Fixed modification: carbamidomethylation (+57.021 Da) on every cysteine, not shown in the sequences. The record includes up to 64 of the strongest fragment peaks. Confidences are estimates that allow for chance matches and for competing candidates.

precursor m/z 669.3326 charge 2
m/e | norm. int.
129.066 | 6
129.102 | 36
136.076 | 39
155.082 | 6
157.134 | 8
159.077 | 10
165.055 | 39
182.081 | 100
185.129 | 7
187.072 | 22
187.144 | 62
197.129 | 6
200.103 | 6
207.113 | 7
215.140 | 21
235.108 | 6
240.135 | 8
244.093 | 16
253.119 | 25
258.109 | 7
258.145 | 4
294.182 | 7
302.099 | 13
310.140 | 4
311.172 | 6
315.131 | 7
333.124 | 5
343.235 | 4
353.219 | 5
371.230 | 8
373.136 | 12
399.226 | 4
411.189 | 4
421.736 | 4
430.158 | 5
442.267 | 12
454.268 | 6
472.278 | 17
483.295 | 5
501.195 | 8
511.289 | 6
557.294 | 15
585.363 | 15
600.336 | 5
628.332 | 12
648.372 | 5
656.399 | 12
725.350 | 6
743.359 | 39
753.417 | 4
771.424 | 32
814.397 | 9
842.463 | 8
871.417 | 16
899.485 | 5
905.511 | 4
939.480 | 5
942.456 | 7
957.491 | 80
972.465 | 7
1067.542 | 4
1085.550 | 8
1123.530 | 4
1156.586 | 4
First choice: TIKELADADAGAY
Est. probability: 99%
Modified residues: none
Formula: C58H92N14O22
Theoretical neutral mass: 1336.6511 Da
Error: -0.3 ppm
Backbone bonds with an ion: 11 of 12
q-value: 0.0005
Organism: Caenorhabditis elegans
Assigned peaks:
mz,ion
129.07,AG internal
136.08,imm(Y)
157.13,LA-CO internal
159.08,AD-CO internal
182.08,y1
185.13,LA internal
187.07,AD internal
187.14,a2
197.13,b2-H2O
200.10,AGA internal
215.14,b2
235.11,y2-H2O
240.14,KE-H2O internal
244.09,DAG internal
253.12,y2
258.11,ADA internal
258.15,KE internal
302.10,DAD internal
310.14,y3
315.13,ADAG internal
343.24,b3
353.22,IKE-H2O internal
371.23,IKE internal
373.14,ADAD internal
421.74,b8 2+
442.27,KELA internal
454.27,b4-H2O
472.28,b4
585.36,b5
656.40,b6
753.42,b7-H2O
771.42,b7
842.46,b8
939.48,b9-H2O
957.49,b9
1067.54,b11-H2O
1085.55,b11
1123.53,y11
1156.59,b12

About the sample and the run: This one is from Caenorhabditis elegans. Experimental condition: strain: syp-4::ha(ie29); gfp::cosa-1(meIs8); genotype: HA-tagged SYP-4, GFP-tagged COSA-1; material: meiotic nuclei from germline; time: young adult (48 hours after L1); medium: peptone-enriched nematode growth medium with E. coli OP50; treatment: bait: anti-HA antibody (SYP-4::HA); extract: anti-HA immunoprecipitation, in-gel digestion. Enzyme: chymotrypsin.